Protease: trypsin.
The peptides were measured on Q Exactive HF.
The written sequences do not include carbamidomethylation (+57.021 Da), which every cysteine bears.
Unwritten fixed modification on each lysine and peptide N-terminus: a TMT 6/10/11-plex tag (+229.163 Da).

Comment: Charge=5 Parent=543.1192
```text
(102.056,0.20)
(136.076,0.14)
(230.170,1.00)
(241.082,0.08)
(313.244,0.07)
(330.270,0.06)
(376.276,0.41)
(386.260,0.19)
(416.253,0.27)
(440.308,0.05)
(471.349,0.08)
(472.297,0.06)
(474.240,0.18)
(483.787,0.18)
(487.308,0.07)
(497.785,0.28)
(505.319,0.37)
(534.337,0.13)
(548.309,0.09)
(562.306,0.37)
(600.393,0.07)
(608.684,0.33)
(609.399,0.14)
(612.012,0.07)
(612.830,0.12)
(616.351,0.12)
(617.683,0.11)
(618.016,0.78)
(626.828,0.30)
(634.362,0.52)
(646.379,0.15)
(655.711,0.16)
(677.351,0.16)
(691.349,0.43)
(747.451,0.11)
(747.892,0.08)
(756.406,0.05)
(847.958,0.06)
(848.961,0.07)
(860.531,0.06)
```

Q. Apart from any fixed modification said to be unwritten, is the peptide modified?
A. No.

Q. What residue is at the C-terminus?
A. Lysine, K.

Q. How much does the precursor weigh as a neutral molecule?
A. The calculation (m/z − 1.00728) × 5 returns 2710.560 Da.

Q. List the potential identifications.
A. EDKYEEEIKLLEEK
Assignment confidence: secure, 99%

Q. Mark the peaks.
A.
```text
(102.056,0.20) Imm-E
(136.076,0.14) Imm-Y
(230.170,1.00) tag ion
(241.082,0.08) ?
(313.244,0.07) ?
(330.270,0.06) ?
(376.276,0.41) y1
(386.260,0.19) ?
(416.253,0.27) b3²⁺
(440.308,0.05) ?
(471.349,0.08) int(IK)
(472.297,0.06) ?
(474.240,0.18) b2
(483.787,0.18) ?
(487.308,0.07) y8³⁺
(497.785,0.28) b4²⁺
(505.319,0.37) y2
(534.337,0.13) ?
(548.309,0.09) ?
(562.306,0.37) b5²⁺
(600.393,0.07) y6-H2O²⁺
(608.684,0.33) ?
(609.399,0.14) y6²⁺
(612.012,0.07) ?
(612.830,0.12) ?
(616.351,0.12) y3-H2O
(617.683,0.11) ?
(618.016,0.78) b9³⁺
(626.828,0.30) b6²⁺
(634.362,0.52) y3
(646.379,0.15) ?
(655.711,0.16) b10³⁺
(677.351,0.16) ?
(691.349,0.43) b7²⁺
(747.451,0.11) y4
(747.892,0.08) b8²⁺
(756.406,0.05) ?
(847.958,0.06) ?
(848.961,0.07) ?
(860.531,0.06) y5
```

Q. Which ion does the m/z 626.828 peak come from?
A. The peak at m/z 626.828 is b6²⁺: the first 6 residues (EDKYEE), charge 2+.

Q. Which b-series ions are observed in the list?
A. b2, b3, b4, b5, b6, b7, b8, b9 and b10.

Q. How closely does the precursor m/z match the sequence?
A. The m/z should be 543.1163 in theory, so the error is +5.3 ppm.